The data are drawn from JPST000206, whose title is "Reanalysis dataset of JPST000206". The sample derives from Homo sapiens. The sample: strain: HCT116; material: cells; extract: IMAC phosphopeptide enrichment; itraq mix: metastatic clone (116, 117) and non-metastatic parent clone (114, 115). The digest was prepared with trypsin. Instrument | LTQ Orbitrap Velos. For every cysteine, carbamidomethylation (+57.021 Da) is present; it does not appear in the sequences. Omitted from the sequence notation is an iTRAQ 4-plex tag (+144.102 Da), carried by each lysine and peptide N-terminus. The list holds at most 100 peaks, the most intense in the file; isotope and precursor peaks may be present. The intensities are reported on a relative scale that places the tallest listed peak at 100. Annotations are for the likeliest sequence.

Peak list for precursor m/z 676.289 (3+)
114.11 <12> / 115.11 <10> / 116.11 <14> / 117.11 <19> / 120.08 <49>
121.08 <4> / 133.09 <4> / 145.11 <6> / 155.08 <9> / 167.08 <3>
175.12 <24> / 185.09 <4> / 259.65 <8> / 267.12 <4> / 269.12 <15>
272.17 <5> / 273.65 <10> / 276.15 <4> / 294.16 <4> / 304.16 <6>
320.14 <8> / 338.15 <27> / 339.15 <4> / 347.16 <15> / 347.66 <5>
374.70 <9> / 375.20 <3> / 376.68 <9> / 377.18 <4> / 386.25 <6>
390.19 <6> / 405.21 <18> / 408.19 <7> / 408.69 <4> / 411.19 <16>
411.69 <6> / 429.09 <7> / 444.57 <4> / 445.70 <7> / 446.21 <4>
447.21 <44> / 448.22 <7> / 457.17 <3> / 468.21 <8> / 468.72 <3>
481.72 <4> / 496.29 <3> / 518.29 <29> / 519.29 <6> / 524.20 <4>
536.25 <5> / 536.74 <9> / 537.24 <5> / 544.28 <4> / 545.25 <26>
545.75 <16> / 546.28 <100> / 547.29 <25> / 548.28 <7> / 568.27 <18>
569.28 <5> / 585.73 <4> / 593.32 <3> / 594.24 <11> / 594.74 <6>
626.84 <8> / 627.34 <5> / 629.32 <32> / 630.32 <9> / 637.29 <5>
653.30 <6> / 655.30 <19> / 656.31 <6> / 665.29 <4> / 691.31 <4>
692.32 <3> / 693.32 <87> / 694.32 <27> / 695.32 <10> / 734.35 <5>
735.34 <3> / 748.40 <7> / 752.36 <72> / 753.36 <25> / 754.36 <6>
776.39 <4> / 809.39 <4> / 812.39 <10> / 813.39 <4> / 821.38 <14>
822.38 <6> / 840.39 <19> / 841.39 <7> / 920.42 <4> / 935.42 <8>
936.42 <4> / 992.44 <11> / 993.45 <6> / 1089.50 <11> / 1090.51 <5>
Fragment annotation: 175.12 [y1 +R]; 304.16 [y2 +E]; 405.21 [y3 +T]; 568.27 [y4 +Y]; 655.30 [y5 +S]; 752.36 [y6 +P]; 376.68 [y6(2+)]; 594.24 [y10(2+)]; 276.15 [b1 +M]; 390.19 [b2 +N]; 447.21 [b3 +G]; 546.28 [b4 +V]; 693.32 [b5 +M[Oxidation]]; 840.39 [b6 +F]; 637.29 [y5-H2O]; 734.35 [y6-H2O]; 821.38 [y7-H3PO4]; 411.19 [y7-H3PO4(2+)]; 935.42 [y8-H3PO4]; 468.21 [y8-H3PO4(2+)]; 992.44 [y9-H3PO4]; 1089.50 [y10-H3PO4]; 545.25 [y10-H3PO4(2+)]; 585.73 [y10-NH3(2+)]; 629.32 [b5-CH4SO]; 776.39 [b6-CH4SO]; 518.29 [a4]; 812.39 [a6]; 155.08 [internal-PG]; 167.08 [internal-PS-H2O]; 185.09 [internal-PS]; 269.12 [internal-PGN]; 120.08 [imm. F]; 145.11 [cleaved tag]; 114.11 [reporter]; 115.11 [reporter]; 116.11 [reporter]; 117.11 [reporter]; 121.08 [imm. F iso1]; 377.18 [y6(2+) iso1]; 411.69 [y7-H3PO4(2+) iso1]; 448.22 [b3 iso1]; 468.72 [y8-H3PO4(2+) iso1]; 519.29 [a4 iso1]; 545.75 [y10-H3PO4(2+) iso1]; 547.29 [b4 iso1]; 548.28 [b4 iso2]; 569.28 [y4 iso1]; 594.74 [y10(2+) iso1]; 630.32 [b5-CH4SO iso1]; 656.31 [y5 iso1]; 694.32 [b5 iso1]; 695.32 [b5 iso2]; 735.34 [y6-H2O iso1]; 753.36 [y6 iso1]; 754.36 [y6 iso2]; 813.39 [a6 iso1]; 822.38 [y7-H3PO4 iso1]; 841.39 [b6 iso1]; 936.42 [y8-H3PO4 iso1]; 993.45 [y9-H3PO4 iso1]; 1090.51 [y10-H3PO4 iso1]
Peptide matches:
  MNGVM[Oxidation]FPGNS[Phospho]PSYTER - 0.99
PTMs: oxidation on M5 and phosphorylation on S10
Formula: C80[13C]3H128N22[15N]O30PS2
Matched intensity: 81%
Bond coverage: 12 of 15
Source protein: Serine/threonine-protein phosphatase 4 regulatory subunit 2 (PPP4R2, Q9NY27)
Organism: Homo sapiens